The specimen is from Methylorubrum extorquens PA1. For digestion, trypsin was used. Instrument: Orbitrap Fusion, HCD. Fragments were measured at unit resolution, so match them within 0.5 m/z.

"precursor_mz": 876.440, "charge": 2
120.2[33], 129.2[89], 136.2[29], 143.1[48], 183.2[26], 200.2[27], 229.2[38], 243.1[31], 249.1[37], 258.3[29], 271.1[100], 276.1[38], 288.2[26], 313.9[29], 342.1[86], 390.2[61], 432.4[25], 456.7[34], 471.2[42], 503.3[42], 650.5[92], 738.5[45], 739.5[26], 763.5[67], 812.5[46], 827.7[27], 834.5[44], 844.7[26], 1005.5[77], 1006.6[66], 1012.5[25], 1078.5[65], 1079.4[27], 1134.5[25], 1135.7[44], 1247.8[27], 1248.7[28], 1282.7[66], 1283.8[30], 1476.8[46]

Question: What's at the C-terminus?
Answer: Arginine, written R.

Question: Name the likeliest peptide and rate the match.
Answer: AAQAQGFDEALFLNTR (very strong)

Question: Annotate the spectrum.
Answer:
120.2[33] imm(F), 129.2[89] ?, 136.2[29] ?, 143.1[48] b2+, 183.2[26] ?, 200.2[27] ?, 229.2[38] ?, 243.1[31] a3+, 249.1[37] ?, 258.3[29] y2-H2O+, 271.1[100] b3+, 276.1[38] y2+, 288.2[26] ?, 313.9[29] ?, 342.1[86] b4+, 390.2[61] y3+, 432.4[25] ?, 456.7[34] ?, 471.2[42] ?, 503.3[42] y4+, 650.5[92] y5+, 738.5[45] ?, 739.5[26] ?, 763.5[67] y6+, 812.5[46] ?, 827.7[27] ?, 834.5[44] y7+, 844.7[26] ?, 1005.5[77] ?, 1006.6[66] ?, 1012.5[25] ?, 1078.5[65] y9+, 1079.4[27] y9+ isotope, 1134.5[25] ?, 1135.7[44] ?, 1247.8[27] ?, 1248.7[28] ?, 1282.7[66] y11+, 1283.8[30] y11+ isotope, 1476.8[46] b14+